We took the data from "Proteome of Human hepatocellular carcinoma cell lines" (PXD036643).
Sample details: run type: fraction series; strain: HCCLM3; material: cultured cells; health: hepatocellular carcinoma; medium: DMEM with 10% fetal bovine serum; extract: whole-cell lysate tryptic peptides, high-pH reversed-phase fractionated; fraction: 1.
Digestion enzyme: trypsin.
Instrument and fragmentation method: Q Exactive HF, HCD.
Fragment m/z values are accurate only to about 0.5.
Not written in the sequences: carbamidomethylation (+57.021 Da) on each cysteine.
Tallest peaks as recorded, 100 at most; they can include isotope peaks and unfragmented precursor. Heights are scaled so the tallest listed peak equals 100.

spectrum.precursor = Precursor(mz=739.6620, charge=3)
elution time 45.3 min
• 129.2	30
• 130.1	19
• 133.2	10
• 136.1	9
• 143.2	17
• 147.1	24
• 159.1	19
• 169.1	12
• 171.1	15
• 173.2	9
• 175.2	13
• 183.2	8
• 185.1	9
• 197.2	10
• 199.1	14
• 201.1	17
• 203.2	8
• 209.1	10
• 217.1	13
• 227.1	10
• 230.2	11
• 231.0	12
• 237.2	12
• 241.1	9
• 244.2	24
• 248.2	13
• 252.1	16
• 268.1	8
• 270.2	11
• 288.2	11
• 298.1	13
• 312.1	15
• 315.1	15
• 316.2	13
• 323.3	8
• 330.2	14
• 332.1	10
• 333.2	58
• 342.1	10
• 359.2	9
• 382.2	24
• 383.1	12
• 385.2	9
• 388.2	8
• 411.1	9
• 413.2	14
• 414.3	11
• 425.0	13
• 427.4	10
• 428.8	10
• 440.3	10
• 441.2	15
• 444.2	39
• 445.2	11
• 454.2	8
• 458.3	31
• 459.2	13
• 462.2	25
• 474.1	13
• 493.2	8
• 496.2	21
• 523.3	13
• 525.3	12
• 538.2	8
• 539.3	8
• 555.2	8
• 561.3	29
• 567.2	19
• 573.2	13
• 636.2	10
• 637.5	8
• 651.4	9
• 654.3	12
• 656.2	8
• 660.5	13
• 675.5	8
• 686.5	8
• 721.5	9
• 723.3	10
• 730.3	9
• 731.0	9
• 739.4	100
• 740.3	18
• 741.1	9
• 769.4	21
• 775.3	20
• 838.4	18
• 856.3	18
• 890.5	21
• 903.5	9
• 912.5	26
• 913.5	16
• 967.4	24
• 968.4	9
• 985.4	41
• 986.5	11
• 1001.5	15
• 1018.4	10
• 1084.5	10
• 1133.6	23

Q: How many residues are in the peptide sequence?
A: The peptide is 19 residues long.

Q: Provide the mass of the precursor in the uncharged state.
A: 2215.964 Da, calculated as (m/z − 1.00728) × 3.

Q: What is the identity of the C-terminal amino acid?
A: Lysine (K)

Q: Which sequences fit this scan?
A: LMHNASDSEVDQDDVVEWK - almost certain

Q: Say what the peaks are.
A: y1 at 147.1, immonium W at 159.1, b2-18 at 227.1, y2-18 at 315.1, y2 at 333.2, b3 at 382.2, b7^2+ at 385.2, b8^2+ at 428.8, y3 at 462.2, b9^2+ at 493.2, b4 at 496.2, y4 at 561.3, b5 or y9^2+ at 567.2, b6-18 at 636.2, b6 at 654.3, y5 at 660.5, b7 at 769.4, y6 at 775.3, b8-18 at 838.4, b8 at 856.3, y7 at 890.5, b9 at 985.4, b9 iso1 at 986.5, y8-17 at 1001.5, y8 at 1018.4, b10 at 1084.5, y9 at 1133.6

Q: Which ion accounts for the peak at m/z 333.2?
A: For m/z 333.2, the assignment is y2: the last 2 residues (WK), charge 1+.

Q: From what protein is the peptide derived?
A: Activity-dependent neuroprotector homeobox protein (ADNP, Q9H2P0), residues 948 to 966.

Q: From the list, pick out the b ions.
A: b3, b4, b6, b7, b8, b9 and b10.

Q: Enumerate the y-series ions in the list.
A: y1, y2, y3, y4, y5, y6, y7, y8 and y9.